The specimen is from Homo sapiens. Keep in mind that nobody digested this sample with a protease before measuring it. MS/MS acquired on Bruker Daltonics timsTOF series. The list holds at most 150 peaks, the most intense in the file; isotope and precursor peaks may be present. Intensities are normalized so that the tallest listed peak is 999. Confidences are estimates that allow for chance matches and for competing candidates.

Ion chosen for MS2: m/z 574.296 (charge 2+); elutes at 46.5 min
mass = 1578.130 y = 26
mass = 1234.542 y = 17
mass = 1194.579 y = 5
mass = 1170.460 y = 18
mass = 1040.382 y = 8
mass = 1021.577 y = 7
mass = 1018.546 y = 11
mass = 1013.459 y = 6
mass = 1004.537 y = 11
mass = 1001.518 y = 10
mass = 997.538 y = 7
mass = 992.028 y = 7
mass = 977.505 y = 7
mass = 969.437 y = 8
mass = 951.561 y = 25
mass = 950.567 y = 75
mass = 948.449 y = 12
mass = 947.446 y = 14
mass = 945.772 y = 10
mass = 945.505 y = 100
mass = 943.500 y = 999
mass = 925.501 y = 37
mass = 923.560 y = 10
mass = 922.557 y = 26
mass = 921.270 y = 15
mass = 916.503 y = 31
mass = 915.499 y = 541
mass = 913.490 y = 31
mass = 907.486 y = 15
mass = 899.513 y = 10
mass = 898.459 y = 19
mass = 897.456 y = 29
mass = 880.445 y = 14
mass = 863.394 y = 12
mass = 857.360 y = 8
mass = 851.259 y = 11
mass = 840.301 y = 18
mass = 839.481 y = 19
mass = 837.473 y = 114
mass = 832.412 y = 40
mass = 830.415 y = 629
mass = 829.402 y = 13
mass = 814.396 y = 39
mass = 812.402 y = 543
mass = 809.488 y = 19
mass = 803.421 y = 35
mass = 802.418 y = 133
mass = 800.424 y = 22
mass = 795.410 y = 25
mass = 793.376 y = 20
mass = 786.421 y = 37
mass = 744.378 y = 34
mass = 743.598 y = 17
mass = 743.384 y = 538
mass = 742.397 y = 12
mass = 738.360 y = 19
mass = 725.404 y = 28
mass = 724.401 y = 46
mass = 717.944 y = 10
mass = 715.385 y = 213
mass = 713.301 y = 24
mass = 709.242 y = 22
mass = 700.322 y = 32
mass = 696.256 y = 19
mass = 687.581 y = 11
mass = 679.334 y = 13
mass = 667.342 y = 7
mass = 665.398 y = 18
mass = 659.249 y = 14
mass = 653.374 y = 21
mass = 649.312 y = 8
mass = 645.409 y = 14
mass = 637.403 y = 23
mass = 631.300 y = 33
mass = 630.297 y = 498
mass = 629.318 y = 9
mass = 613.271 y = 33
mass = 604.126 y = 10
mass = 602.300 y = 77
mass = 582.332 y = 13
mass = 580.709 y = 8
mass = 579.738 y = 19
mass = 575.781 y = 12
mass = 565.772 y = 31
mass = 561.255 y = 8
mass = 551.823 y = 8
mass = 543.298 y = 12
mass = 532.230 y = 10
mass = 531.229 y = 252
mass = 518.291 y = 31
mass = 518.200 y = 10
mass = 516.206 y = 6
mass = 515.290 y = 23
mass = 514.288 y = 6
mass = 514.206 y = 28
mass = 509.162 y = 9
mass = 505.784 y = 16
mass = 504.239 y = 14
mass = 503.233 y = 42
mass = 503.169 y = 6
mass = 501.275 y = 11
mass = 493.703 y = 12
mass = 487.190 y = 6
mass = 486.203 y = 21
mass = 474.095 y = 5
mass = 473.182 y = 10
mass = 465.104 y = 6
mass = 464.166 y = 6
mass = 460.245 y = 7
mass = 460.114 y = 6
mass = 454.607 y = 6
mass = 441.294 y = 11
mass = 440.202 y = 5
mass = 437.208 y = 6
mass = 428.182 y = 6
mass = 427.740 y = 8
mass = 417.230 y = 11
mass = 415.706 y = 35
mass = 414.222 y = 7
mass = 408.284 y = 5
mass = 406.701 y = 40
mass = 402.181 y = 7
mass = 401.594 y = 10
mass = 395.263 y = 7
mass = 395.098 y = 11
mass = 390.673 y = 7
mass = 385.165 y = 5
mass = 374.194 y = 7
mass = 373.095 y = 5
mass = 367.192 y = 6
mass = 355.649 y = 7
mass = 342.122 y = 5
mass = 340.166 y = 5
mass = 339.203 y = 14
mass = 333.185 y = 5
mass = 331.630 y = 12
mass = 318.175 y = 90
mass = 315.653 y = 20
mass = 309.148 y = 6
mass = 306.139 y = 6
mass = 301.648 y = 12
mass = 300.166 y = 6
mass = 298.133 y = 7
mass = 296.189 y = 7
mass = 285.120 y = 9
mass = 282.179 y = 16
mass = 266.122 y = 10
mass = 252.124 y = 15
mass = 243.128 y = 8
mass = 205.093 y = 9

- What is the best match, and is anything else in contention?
  RMNEVISLW
P(correct): 99%

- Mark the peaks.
  - y1, 205.093
- b4 2+, 266.122
- y2-H2O, 300.166
- b5 2+, 315.653
- y2, 318.175
- a3, 374.194
- b3-NH3, 385.165
- b3, 402.181
- b7-H2O 2+, 406.701
- b7 2+, 415.706
- a4, 503.233
- a4 isotope, 504.239
- b4-NH3, 514.206
- y4, 518.291
- b4, 531.229
- b4 isotope, 532.230
- p-NH3 2+, 565.772
- a5, 602.300
- b5-NH3, 613.271
- b5, 630.297
- b5 isotope, 631.300
- a6, 715.385
- b6, 743.384
- b6 isotope, 744.378
- a7, 802.418
- a7 isotope, 803.421
- b7-H2O, 812.402
- b7, 830.415
- a8, 915.499
- a8 isotope, 916.503
- b8-H2O, 925.501
- b8, 943.500

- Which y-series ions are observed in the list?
  y1, y2 and y4.

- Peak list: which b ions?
  b3, b4, b5, b6, b7 and b8.

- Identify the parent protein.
  Spectrin alpha chain, non-erythrocytic 1 (SPTAN1, Q13813), residues 652 to 660.